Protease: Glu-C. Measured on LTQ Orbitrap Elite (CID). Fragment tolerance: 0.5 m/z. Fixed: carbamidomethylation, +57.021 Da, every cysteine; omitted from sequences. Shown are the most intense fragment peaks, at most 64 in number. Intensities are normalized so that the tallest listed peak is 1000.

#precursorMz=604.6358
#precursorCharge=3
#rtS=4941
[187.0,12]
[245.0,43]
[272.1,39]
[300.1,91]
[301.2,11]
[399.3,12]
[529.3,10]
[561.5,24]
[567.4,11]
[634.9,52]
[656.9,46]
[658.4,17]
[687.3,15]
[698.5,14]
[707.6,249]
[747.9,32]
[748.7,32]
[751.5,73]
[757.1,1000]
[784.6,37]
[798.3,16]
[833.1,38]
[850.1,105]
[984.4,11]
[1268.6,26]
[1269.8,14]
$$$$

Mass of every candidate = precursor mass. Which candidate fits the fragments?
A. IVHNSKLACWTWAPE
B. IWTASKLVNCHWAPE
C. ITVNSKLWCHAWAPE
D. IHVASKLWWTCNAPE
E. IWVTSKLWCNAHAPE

Choice E, IWVTSKLWCNAHAPE. How many b and y ions match? 5 for A, 8 for B, 5 for C, 6 for D and 12 for E.

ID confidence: 99%
Annotation:
| m/z | ion |
|---|---|
| 245.0 | y2 |
| 272.1 | a2 |
| 300.1 | b2 |
| 656.9 | y11^2+ |
| 707.6 | y12^2+ |
| 747.9 | y13-18^2+ |
| 757.1 | y13^2+ |
| 784.6 | b13^2+ |
| 798.3 | y7 |
| 833.1 | b14^2+ |
| 850.1 | y14^2+ |
| 984.4 | y8 |